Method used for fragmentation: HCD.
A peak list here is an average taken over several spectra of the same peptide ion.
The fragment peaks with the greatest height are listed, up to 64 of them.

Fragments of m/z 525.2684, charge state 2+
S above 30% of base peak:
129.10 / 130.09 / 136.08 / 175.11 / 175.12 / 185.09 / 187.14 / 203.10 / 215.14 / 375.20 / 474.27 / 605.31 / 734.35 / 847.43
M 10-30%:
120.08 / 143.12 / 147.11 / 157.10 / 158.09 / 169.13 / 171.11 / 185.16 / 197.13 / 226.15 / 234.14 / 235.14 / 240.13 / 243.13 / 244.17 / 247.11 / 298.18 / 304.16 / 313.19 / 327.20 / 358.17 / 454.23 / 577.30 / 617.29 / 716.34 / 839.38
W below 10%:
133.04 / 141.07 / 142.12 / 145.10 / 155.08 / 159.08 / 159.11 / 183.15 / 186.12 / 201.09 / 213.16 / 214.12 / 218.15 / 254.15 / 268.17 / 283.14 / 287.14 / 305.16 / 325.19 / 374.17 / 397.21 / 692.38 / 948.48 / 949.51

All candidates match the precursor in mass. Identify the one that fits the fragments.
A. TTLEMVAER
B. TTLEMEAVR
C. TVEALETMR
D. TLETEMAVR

It is A, TTLEMVAER. Matched b and y ions by option: 9 for A, 7 for B, 2 for C and 4 for D.

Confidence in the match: near certain
Assignments:
internal VA-CO: 143.12
y1-NH3: 158.09
internal VA: 171.11
a2: 175.11
y1: 175.12
b2-H2O: 185.09
internal TL-CO: 187.14
internal TL-H2O: 197.13
internal AE: 201.09
b2: 203.10
internal TL: 215.14
internal LE: 243.13
y2-NH3: 287.14
b3-H2O: 298.18
y2: 304.16
y3-NH3: 358.17
internal LEM: 374.17
y3: 375.20
y4: 474.27
y5: 605.31
y6-H2O: 716.34
y6: 734.35
y7: 847.43
y8: 948.48